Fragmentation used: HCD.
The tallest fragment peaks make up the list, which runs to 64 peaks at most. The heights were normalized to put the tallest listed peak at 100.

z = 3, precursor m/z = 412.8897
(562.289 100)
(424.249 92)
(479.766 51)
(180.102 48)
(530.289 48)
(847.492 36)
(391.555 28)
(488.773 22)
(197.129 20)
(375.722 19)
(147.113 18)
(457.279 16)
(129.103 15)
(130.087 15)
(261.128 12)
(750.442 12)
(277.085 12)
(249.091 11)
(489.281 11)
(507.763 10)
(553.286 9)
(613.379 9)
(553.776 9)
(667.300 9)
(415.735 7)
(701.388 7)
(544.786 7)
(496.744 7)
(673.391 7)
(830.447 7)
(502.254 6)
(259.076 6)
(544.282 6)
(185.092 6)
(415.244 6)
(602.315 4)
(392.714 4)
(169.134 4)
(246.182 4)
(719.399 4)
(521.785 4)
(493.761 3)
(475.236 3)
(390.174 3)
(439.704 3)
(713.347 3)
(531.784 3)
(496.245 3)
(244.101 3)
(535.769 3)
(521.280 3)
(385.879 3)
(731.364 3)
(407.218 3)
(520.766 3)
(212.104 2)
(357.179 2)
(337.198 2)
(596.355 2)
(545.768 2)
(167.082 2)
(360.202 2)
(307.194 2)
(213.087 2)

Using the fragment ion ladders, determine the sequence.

Precursor neutral mass is 1235.647 Da (m/z 412.8897, charge state 3+).

Take water plus a proton (19.018) as the start and read the y series from the C-terminus:
y1 147.113: +128.095 = K
y2 246.182: +99.069 = V
y4 457.279: +211.097 = a gap, perhaps N + P
y5 613.379: +156.100 = R
y6 750.442: +137.063 = H
y7 847.492: +97.050 = P
Step from the final y ion to the whole peptide (MH+): 389.16 = an open gap

Reading from the N-terminal end, the b series starts at a proton (1.007):
b2 261.128: +260.121 = a gap, perhaps L/I + M(+15.99), or P + Y
b3 390.174: +129.046 = E

That gives [260.121]EPHR[211.097]VK; these steps do not settle the rest.

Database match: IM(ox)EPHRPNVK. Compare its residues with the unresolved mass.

The gap of 260.121 is IM(ox), calculated 260.119.
The gap of 211.097 is PN, calculated 211.096.
Peptide mass: 1235.644 Da (calculated).

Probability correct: 0.99
Identified fragments: 562.289 (y9++), 424.249 (y7++), 479.766 (y8-H2O++), 530.289 (y9-CH4SO++), 847.492 (y7), 391.555 (p-CH4SO+++), 488.773 (y8++), 197.129 (b2-CH4SO), 375.722 (y6++), 147.113 (y1), 457.279 (y4), 129.103 (y1-H2O), 130.087 (y1-NH3), 261.128 (b2), 750.442 (y6), 277.085 (int(M(ox)E)), 249.091 (int(M(ox)E-CO)), 553.286 (y9-H2O++), 613.379 (y5), 553.776 (y9-NH3++), 415.735 (y7-NH3++), 701.388 (int(PHRPNV)), 259.076 (int(M(ox)E-H2O)), 602.315 (int(PHRPN)), 246.182 (y2), 390.174 (b3), 496.245 (b8++), 407.218 (p-NH3+++), 212.104 (int(PN)), 596.355 (y5-NH3), 307.194 (y5++)